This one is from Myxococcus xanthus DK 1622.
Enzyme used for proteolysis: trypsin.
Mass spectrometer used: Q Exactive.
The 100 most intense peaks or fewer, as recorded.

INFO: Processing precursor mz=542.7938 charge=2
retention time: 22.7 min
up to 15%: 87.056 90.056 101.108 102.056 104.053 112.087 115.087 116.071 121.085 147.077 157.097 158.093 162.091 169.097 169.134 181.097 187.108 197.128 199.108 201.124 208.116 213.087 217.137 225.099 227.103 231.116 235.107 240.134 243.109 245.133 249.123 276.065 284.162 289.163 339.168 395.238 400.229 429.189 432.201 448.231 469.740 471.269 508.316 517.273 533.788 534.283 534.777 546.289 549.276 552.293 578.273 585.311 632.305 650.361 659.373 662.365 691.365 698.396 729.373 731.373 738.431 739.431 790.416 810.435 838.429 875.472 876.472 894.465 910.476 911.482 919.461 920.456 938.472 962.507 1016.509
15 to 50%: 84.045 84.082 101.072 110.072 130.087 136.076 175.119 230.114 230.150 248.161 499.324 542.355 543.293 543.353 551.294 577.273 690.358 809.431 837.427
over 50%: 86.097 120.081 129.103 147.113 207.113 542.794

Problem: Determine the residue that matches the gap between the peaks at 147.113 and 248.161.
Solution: Gap of 101.048 observed, consistent with residue mass 101.048 for threonine (T).

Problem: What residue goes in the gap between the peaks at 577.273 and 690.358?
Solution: For a gap of 113.085, the match is leucine or isoleucine (L/I), with residue mass 113.084.

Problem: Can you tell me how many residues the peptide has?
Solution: It contains 9 residues.

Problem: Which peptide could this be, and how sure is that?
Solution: RAGYELFTK
Certainty: confident

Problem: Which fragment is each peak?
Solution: y1 147.11; y2 248.16; y4 508.32; b4 448.23; b5 577.27; b6 690.36; b7 837.43; b8 938.47; b8^2 469.74; y1-18 129.10; y1-17 130.09; y2-18 230.15; y8-18 910.48; a5 549.28; a6 662.37; a7 809.43; parent-18^2 533.79; parent^2 542.79; E-18 immonium 84.05; K-17 immonium 84.08; L/I immonium 86.10; K immonium 101.11; E immonium 102.06; R-17 immonium 112.09; F immonium 120.08; Y immonium 136.08; F immonium+i 121.09; parent^2+i 543.29; b5+i 578.27; b6+i 691.37; a7+i 810.44; b7+i 838.43; y8-18+i 911.48
Probable co-eluting peptide: SFYQHSPQVGVGYR [z=3] - y1 175.12; b2 235.11; y5 551.29; y6 650.36; y8 875.47; y9 962.51